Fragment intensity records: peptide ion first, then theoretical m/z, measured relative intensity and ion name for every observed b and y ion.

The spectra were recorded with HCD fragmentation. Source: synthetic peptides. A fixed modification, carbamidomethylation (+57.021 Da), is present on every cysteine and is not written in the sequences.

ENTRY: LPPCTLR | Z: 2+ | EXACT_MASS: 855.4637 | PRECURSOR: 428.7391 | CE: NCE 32
M/Z;rel. int.;ion
175.12;5;y1
211.14;7;b2
288.20;1;y2
323.67;25;y5(2+)
372.20;58;y6(2+)
389.25;4;y3
549.28;9;y4
646.33;100;y5
743.39;8;y6
END

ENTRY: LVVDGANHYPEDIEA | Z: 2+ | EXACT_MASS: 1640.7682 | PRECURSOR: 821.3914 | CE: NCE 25
M/Z;rel. int.;ion
213.16;65;b2
219.10;21;y2
312.23;10;b3
332.18;8;y3
427.26;7;b4
447.21;2;y4
533.77;1;b10(2+)
555.31;3;b6
598.29;4;b11(2+)
655.80;100;b12(2+)
673.30;10;y6
712.35;15;b13(2+)
715.32;5;y13(2+)
776.87;22;b14(2+)
806.42;7;b8
836.37;4;y7
969.48;30;b9
973.43;2;y8
1087.47;3;y9
1195.57;10;b11
1215.53;7;y11
1310.60;44;b12
1330.55;16;y12
1423.69;29;b13
1429.62;17;y13
END

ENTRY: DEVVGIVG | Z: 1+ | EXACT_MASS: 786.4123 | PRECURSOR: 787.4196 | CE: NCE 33
M/Z;rel. int.;ion
175.11;16;y2
245.08;100;b2
288.19;1;y3
344.15;98;b3
345.21;2;y4
443.21;15;b4
500.24;66;b5
613.32;16;b6
END

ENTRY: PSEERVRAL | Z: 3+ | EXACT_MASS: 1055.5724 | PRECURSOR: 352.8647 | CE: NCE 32
M/Z;rel. int.;ion
132.10;11;y1
203.14;5;y2
307.71;10;y5(2+)
359.24;6;y3
372.23;32;y6(2+)
436.75;10;y7(2+)
458.31;11;y4
463.25;2;b8(2+)
480.27;100;y8(2+)
END

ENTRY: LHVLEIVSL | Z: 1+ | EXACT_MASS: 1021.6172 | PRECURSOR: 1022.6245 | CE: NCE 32
M/Z;rel. int.;ion
219.13;1;y2
251.15;67;b2
318.20;1;y3
350.22;90;b3
463.30;25;b4
592.35;100;b5
705.43;68;b6
804.50;28;b7
891.53;7;b8
END

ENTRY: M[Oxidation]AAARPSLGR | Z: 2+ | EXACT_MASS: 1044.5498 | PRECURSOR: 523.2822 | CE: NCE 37
M/Z;rel. int.;ion
175.12;66;y1
219.08;16;b2
232.14;12;y2
290.12;10;b3
343.21;6;y6(2+)
378.73;5;y7(2+)
414.25;12;y8(2+)
436.23;26;b9(2+)
449.76;34;y9(2+)
529.31;100;y5
END

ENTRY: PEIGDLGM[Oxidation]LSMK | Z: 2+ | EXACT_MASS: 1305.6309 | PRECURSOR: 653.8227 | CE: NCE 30
M/Z;rel. int.;ion
147.11;6;y1
227.10;100;b2
278.15;3;y2
340.19;16;b3
365.19;5;y3
478.27;4;y4
512.24;12;b5
540.78;2;y10(2+)
625.32;5;b6
682.33;18;y6
795.41;17;y7
829.38;2;b8
910.44;7;y8
967.46;41;y9
1080.54;46;y10
1209.59;13;y11
END

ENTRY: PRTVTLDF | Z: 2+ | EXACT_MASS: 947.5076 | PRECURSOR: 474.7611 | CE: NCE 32
M/Z;rel. int.;ion
166.09;95;y1
227.64;2;b4(2+)
254.16;10;b2
278.17;7;b5(2+)
281.11;42;y2
355.21;6;b3
392.22;5;b7(2+)
454.28;23;b4
555.32;61;b5
668.41;43;b6
783.44;100;b7
851.46;2;y7
END

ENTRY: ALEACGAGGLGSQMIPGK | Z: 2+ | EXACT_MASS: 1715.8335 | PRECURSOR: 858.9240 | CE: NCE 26
M/Z;rel. int.;ion
147.11;4;y1
185.13;7;b2
204.13;6;y2
301.19;100;y3
314.17;7;b3
385.21;4;b4
414.27;6;y4
545.24;1;b5
673.30;3;b7
730.32;1;b8
787.34;2;b9
817.42;5;y8
900.42;4;b10
930.51;1;y9
957.45;1;b11
987.53;3;y10
1044.55;14;y11
1115.59;4;y12
1172.61;13;y13
1303.58;6;b14
1332.64;6;y14
1403.68;4;y15
1416.66;9;b15
END